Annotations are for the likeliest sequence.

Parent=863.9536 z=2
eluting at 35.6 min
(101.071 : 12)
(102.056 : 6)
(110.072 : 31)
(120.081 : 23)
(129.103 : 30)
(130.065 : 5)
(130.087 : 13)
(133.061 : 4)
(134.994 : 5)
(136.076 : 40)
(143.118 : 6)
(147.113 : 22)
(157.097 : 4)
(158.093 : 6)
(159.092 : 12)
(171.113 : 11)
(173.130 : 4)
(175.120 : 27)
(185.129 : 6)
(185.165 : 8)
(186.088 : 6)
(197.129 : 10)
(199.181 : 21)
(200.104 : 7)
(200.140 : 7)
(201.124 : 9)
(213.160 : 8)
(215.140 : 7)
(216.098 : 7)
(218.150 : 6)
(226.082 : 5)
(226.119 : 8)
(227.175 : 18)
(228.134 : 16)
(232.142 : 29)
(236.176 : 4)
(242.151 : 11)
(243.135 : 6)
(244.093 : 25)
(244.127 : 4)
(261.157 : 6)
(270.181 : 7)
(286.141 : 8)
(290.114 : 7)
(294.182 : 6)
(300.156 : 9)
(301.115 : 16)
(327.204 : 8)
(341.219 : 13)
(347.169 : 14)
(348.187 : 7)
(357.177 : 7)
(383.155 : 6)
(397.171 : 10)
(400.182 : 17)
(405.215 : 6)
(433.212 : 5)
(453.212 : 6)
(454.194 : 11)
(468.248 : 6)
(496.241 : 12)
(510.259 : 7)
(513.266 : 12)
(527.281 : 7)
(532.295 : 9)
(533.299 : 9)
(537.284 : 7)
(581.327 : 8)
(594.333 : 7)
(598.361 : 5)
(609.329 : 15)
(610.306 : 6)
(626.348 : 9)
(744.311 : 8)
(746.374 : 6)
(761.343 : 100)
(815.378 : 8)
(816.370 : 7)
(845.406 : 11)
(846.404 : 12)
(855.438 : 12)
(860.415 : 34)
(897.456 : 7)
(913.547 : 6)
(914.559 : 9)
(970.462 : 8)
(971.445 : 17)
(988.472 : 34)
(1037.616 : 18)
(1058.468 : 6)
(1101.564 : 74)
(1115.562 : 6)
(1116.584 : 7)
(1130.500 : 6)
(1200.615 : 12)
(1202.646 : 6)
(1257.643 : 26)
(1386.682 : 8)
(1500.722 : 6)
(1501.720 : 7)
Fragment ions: 175.12 [y(1)], 232.14 [y(2)], 347.17 [y(3)], 761.34 [y(7)], 860.42 [y(8)], 988.47 [y(9)], 1101.56 [y(10)], 1200.62 [y(11)], 1257.64 [y(12)], 1386.68 [y(13)], 1500.72 [y(14)], 227.18 [b(2)], 341.22 [b(3)], 527.28 [b(5)], 626.35 [b(6)], 158.09 [y(1)-NH3], 744.31 [y(7)-NH3], 970.46 [y(9)-H2O], 971.45 [y(9)-NH3], 510.26 [b(5)-NH3], 609.33 [b(6)-NH3], 199.18 [a(2)], 598.36 [a(6)], 855.44 [parent-NH3(2+)], 129.10 [int. GV-CO], 157.10 [int. GV], 185.17 [int. VI-CO], 197.13 [int. VP], 200.14 [int. LN-CO], 213.16 [int. VI], 216.10 [int. NE-CO], 226.08 [int. NE-H2O], 228.13 [int. LN], 242.15 [int. IQ], 244.09 [int. NE], 270.18 [int. GVI], 286.14 [int. EGV], 300.16 [int. PTT], 301.12 [int. NEG], 357.18 [int. LNE], 400.18 [int. NEGV], 101.07 [imm. Q], 102.06 [imm. E], 1501.72 [y(14) isotope]
Plausible peptides: {"LLNEGVIQVPTTDDGR": 0.99}
Calculated monoisotopic mass: 1725.8897 Da
Precursor error: +1.7 ppm
Matched intensity: 59%
Backbone bonds with an ion: 11 of 15
Neutral mass: 1725.893 Da
Residues the ladder does not order: P10-D13

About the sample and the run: Digestion enzyme: trypsin. The mass spectrometer used for acquisition was Q Exactive.